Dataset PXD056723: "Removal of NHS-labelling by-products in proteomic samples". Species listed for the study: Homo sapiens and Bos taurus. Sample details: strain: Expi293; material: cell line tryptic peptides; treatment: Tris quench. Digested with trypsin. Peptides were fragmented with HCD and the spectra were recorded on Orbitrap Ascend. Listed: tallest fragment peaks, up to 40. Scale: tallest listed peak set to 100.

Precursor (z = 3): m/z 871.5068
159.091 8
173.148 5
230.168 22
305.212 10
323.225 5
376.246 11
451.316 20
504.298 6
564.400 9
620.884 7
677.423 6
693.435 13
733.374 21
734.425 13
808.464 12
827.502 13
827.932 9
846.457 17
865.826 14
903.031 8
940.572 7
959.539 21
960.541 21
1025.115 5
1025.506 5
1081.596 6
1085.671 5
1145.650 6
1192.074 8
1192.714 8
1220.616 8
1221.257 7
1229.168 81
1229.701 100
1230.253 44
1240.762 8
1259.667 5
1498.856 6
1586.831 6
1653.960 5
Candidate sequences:
  [TMTpro]-AQNDLIWNIK[TMTpro]DELK[TMTpro] 0.99
Molecular formula: C100[13C]21H197N23[15N]6O33; Mass error: -6.5 ppm; Backbone bonds with an ion: 11 of 13; Species: Homo sapiens; Measured neutral mass: 2611.499 Da; Stretches of unproven order: N3-D4, W7-N8
Peaks accounted for: 159.091 [imm. W]; 305.212 [intact tag]; 376.246 [b1]; 451.316 [y1]; 504.298 [b2]; 564.400 [y2]; 620.884 [y5++]; 677.423 [y6++]; 693.435 [y3]; 733.374 [b4]; 808.464 [y4]; 827.502 [y8++]; 846.457 [b5]; 865.826 [prec-NH3+++]; 903.031 [b10++]; 940.572 [y10++]; 959.539 [b6]; 960.541 [b11++]; 1081.596 [b13++]; 1240.762 [y5]; 1259.667 [b8]; 1653.960 [y8]